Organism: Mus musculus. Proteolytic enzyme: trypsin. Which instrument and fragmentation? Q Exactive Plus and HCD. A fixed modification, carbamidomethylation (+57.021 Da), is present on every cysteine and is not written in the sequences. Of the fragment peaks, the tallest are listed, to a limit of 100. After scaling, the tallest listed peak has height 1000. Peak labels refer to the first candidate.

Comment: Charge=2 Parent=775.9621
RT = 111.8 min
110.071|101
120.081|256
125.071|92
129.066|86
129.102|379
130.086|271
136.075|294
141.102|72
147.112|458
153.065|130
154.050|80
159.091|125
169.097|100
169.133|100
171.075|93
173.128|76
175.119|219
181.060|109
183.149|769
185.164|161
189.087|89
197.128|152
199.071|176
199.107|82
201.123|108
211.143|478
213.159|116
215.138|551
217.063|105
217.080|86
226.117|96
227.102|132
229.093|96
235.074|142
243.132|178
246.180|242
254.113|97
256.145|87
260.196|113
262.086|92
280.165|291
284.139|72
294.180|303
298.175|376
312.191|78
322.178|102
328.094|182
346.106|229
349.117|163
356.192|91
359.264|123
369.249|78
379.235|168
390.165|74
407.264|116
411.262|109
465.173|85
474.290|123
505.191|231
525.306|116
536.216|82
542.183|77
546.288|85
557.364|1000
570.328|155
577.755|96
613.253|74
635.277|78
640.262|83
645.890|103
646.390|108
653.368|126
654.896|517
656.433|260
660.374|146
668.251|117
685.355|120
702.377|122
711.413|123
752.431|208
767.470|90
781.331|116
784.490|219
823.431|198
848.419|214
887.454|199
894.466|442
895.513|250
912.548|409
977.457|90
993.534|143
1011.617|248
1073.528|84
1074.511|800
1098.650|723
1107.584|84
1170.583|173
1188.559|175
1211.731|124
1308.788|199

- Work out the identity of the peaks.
    147.112 y1
  246.180 y2
  359.264 y3
  557.364 y5
  656.433 y6
  784.490 y7
  912.548 y8
  1011.617 y9
  1098.650 y10
  1211.731 y11
  1308.788 y12
  654.896 y12 2+
  243.132 b2
  129.102 y1-H2O
  130.086 y1-NH3
  767.470 y7-NH3
  645.890 y12-H2O 2+
  322.178 b3-H2O
  215.138 a2
  312.191 a3
  280.165 int PLS-H2O
  298.175 int PLS
  356.192 int VQQ
  411.262 int IPLS
  646.390 y12-H2O 2+ isotope

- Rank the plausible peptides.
  EIPLSVQQVPTIVK
Certainty: confident
Lower-ranked matches: n/a

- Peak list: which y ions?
  y1, y2, y3, y5, y6, y7, y8, y9, y10, y11 and y12.

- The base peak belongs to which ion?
  The ion y5 accounts for m/z 557.364: the last 5 residues (PTIVK), charge 1+.

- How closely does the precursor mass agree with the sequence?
  Referenced to the computed m/z of 775.9612, the error is +1.1 ppm.